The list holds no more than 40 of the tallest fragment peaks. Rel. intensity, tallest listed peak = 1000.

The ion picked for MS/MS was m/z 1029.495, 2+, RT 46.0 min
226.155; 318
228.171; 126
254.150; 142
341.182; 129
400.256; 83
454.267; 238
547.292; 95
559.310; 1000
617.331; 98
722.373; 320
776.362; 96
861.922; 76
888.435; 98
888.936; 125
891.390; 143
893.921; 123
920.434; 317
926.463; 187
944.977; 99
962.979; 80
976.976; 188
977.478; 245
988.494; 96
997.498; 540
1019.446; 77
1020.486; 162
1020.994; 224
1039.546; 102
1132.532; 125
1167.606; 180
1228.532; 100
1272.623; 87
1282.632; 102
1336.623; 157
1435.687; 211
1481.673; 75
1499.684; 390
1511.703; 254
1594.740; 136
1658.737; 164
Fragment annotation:
mz,ion
226.155,internal PK
228.171,internal VK
254.150,b(3)-H2O
341.182,internal PKD
400.256,b(4)
454.267,internal PKDI
547.292,b(5)
559.310,y(5)
722.373,y(6)
776.362,b(8)
861.922,y(17)-CH4SO 2+
891.390,b(9)
893.921,y(17) 2+
920.434,b(18) 2+
926.463,y(8)
976.976,b(19) 2+
977.478,b(19) 2+ isotope
997.498,precursor-CH4SO 2+
1019.446,b(11)
1020.486,precursor-H2O 2+
1020.994,precursor-H2O 2+ isotope
1039.546,y(9)
1132.532,b(12)
1167.606,y(11)
1272.623,b(14)-CH4SO
1282.632,y(12)
1336.623,b(14)
1435.687,b(15)-CH4SO
1481.673,b(15)-H2O
1499.684,b(15)
1511.703,y(15)
1594.740,y(16)-CH4SO
1658.737,y(16)
Candidates, best first:
  ATVKM[Oxidation]GGDDGALGFYPKDIS - 99%
Modifications: oxidation on M5 | Formula: C90H140N22O31S | Share of listed intensity explained: 91% | From protein: Plastocyanin, chloroplastic (PETE, Q9SXW9) | Protein positions: 72-91 | Observed mass: 2056.975 Da | Stretches of unproven order: A1-V3, G6-D8, G10-A11, G13-F14, P16-D18

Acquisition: Material from Physcomitrium patens was analysed. The peptides went into the measurement without being digested by a protease. MS/MS on Q Exactive HF, fragmentation by HCD.